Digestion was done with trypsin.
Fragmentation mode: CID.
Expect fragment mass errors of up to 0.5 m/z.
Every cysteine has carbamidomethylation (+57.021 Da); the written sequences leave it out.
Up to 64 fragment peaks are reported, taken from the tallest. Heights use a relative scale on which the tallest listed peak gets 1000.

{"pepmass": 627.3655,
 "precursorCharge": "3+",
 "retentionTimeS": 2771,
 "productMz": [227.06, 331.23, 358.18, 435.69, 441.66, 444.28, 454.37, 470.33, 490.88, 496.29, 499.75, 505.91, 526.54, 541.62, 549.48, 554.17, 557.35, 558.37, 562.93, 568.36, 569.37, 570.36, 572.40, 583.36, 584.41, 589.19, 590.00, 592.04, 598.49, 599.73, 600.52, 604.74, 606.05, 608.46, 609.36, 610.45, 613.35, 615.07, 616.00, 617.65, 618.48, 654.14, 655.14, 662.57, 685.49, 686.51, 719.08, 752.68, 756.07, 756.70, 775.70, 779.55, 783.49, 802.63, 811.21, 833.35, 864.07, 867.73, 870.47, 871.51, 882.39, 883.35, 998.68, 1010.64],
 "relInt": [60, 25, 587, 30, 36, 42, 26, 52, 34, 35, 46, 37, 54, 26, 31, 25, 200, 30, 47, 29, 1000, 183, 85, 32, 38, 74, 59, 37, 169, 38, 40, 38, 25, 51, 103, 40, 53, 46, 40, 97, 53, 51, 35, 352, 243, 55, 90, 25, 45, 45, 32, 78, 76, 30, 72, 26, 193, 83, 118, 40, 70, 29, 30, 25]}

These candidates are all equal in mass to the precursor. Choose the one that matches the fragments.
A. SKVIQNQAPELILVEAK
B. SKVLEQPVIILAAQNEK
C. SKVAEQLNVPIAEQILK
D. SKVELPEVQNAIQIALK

Candidate D. Per candidate, the matched b and y ions number 9 for A, 13 for B, 11 for C and 26 for D.

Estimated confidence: high
Fragment ions:
331.23	y3
505.91	b9(2+)
549.48	y10(2+)
557.35	b5
558.37	b5 isotope
562.93	b10(2+)
572.40	y5
598.49	b11(2+)
662.57	y12(2+)
685.49	y6
686.51	y6 isotope
719.08	y13(2+) or b13(2+)
867.73	b16(2+)
870.47	y8
871.51	y8 isotope
998.68	y9
1010.64	b9